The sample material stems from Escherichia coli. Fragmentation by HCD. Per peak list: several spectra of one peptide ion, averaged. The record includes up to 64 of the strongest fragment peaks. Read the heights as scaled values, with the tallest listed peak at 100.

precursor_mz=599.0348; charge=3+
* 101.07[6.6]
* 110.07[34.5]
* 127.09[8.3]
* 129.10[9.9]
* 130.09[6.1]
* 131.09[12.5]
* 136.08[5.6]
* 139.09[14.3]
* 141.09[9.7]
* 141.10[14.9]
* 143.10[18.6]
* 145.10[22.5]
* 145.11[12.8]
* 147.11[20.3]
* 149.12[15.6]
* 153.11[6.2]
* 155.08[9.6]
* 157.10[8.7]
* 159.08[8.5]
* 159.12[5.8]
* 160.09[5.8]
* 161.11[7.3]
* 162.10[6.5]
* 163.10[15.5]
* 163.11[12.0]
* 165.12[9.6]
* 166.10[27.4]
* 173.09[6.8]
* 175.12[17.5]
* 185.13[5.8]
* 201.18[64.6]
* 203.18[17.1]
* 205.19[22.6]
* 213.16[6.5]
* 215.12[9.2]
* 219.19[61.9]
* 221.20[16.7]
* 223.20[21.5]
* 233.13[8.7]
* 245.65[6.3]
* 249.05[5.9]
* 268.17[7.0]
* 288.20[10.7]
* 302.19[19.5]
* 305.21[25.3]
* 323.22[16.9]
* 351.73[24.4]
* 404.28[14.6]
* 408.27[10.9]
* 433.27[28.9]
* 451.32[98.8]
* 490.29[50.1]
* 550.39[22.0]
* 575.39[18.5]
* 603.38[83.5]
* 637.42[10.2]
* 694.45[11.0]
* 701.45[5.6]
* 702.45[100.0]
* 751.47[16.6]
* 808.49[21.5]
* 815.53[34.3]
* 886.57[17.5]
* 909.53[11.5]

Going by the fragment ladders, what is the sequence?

With a charge of 3+, the precursor at m/z 599.0348 amounts to 1794.083 Da as a neutral molecule.

y series, read from the C-terminus, starting from water plus a proton (19.018):
y1 451.32: +432.30 = K(+304.21)
y2 550.39: +99.07 = V
y3 637.42: +87.03 = S
y4 694.45: +57.03 = G
y5 751.47: +57.02 = G
y6 808.49: +57.02 = G
y7 909.53: +101.04 = T
Between the last y ion and the whole peptide (MH+): 885.56 = a gap, left open

b series read N-terminus first; origin at a proton (1.007):
b1 433.27: +432.26 = Q with the terminal +304.21
b2 490.29: +57.02 = G
b3 603.38: +113.09 = L/I
b4 702.45: +99.07 = V
b5 815.53: +113.08 = L/I
b6 886.57: +71.04 = A

The sequence assigned to this spectrum is (+304.21)-QGIVLATGGGSVK(+304.21), and its computed mass is 1794.082 Da. Telling L from I takes more than these masses.

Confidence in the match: 99%
Peak assignments:
101.07,Q immonium
145.10,internal-AT-28
155.08,internal-AT-18
159.08,internal-TG
173.09,internal-AT
185.13,internal-LA
213.16,internal-IV
305.21,tag ion
433.27,b1
451.32,y1
490.29,b2
550.39,y2
575.39,a3
603.38,b3
637.42,y3
694.45,y4
702.45,b4
751.47,y5
808.49,y6
815.53,b5
886.57,b6
909.53,y7